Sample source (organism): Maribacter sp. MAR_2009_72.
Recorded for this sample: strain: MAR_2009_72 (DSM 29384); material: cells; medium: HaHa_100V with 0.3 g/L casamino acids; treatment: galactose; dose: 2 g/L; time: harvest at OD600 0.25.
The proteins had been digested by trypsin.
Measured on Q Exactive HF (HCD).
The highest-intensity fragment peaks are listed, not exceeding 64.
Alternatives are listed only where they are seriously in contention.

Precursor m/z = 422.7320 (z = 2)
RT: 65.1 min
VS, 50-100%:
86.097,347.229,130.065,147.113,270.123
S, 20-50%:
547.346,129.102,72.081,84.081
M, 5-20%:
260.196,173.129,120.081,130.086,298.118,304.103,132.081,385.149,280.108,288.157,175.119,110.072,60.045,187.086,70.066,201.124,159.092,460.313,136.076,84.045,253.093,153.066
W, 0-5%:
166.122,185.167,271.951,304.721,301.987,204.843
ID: [-17.0265]-QWSLSLK
Reliability: 99%
Could also be: none
Modifications: cyclisation to pyroglutamate on the N-terminus; Elemental formula: C40H61N9O11; Error: +0.5 ppm; Intensity explained: 70%; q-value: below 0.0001; Observed mass: 843.449 Da; Order not fixed by the main ion series: Q1-W2
Explained peaks: 86.097 imm. L/I, 347.229 y_3, 147.113 y_1, 270.123 a_2, 547.346 y_5, 129.102 y_1-H2O, 84.081 imm. K-NH3, 260.196 y_2, 173.129 int SL-CO, 130.086 y_1-NH3, 298.118 b_2, 385.149 b_3, 280.108 b_2-H2O, 288.157 int SLS, 60.045 imm. S, 201.124 int SL, 159.092 imm. W, 460.313 y_4, 84.045 a_1